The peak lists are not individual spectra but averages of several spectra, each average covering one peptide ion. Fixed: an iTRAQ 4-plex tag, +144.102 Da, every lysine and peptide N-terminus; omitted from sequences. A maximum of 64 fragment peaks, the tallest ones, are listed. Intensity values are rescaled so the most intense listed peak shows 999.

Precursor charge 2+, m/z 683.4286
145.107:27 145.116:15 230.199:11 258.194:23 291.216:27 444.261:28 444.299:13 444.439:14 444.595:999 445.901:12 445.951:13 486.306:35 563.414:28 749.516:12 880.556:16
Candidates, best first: {"LIDMSVKK": "90%"}
Elemental formula: C53[13C]9H112N13[15N]3O15S
Explained intensity: 14%
Bond coverage: 5 of 7
Protein match: ATP synthase subunit delta, chloroplastic (ATPD, Q9SSS9)
Position in protein: 209-216
Taxon: Arabidopsis thaliana
Stretches of unproven order: I2-D3, S5-V6
Peaks accounted for:
145.107 27 whole tag
145.116 15 ?
230.199 11 a1
258.194 23 b1
291.216 27 y1
444.261 28 ?
444.299 13 ?
444.439 14 ?
444.595 999 ?
445.901 12 ?
445.951 13 ?
486.306 35 b3
563.414 28 y2
749.516 12 y4
880.556 16 y5

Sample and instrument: Material from Arabidopsis thaliana was analysed. Precursors were fragmented using HCD.